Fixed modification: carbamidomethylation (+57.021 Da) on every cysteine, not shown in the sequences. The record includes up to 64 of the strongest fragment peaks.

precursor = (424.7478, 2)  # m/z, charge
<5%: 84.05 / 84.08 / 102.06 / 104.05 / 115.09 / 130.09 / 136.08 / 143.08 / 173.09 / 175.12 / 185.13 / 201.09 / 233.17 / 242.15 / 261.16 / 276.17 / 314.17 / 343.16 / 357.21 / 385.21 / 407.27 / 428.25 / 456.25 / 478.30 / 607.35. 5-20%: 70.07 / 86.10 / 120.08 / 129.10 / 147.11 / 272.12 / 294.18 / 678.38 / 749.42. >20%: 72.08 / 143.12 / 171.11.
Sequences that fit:
1. VAAEALFK	99%
Modifications: none
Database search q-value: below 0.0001
Protein match: SufBD protein (Pden_3967, A1B939)
Location: 252-259
Neutral mass: 847.481 Da
Annotated peaks:
72.08  immonium V
84.05  immonium E-H2O
84.08  immonium K-NH3
86.10  immonium L/I
102.06  immonium E
115.09  internal-AA-CO
120.08  immonium F
129.10  y1-H2O
130.09  y1-NH3
143.08  internal-AA
143.12  a2
147.11  y1
171.11  b2
173.09  internal-AE-CO
185.13  internal-AL
201.09  internal-AE
233.17  internal-LF-CO
242.15  b3
261.16  internal-LF
272.12  internal-AAE
276.17  y2-H2O
294.18  y2
314.17  internal-EAL
343.16  internal-AAEA
385.21  internal-AEAL
407.27  y3
478.30  y4
607.35  y5
678.38  y6
749.42  y7

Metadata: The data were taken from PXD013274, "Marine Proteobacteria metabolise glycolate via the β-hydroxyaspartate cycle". The analysed material came from Paracoccus denitrificans PD1222. Sample conditions: strain: PD1222; material: cells; time: mid-exponential phase; extract: SDS lysate, tryptic peptides (SP3). Protein cleavage by trypsin. The measurements were made on Q Exactive.